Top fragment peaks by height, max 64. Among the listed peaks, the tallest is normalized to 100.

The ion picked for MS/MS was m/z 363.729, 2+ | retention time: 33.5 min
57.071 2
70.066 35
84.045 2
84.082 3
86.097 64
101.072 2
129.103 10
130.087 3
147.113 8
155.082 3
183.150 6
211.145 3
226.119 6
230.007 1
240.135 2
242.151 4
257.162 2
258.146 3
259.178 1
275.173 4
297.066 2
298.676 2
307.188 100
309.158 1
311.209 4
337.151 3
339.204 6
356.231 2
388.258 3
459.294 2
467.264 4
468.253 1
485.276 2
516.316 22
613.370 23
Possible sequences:
* LPGALQK - 99%
Modifications: none
Chemical formula: C33H59N9O9
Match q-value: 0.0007
Neutral mass: 725.443 Da
Ions assigned: {"70.066": "Imm-P", "84.045": "Imm-Q-17", "84.082": "Imm-K-17", "86.097": "Imm-L/I", "101.072": "Imm-Q", "129.103": "y1-18", "130.087": "y1-17", "147.113": "y1", "155.082": "int. PG", "183.150": "a2", "211.145": "b2", "226.119": "int. PGA", "242.151": "int. LQ", "257.162": "y2-18", "258.146": "y2-17", "275.173": "y2", "298.676": "y6-17^2", "307.188": "y6^2", "311.209": "a4", "339.204": "b4", "388.258": "y3", "459.294": "y4", "467.264": "int. PGALQ", "516.316": "y5", "613.370": "y6"}

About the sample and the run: The digestion used trypsin. Acquisition instrument: Q Exactive.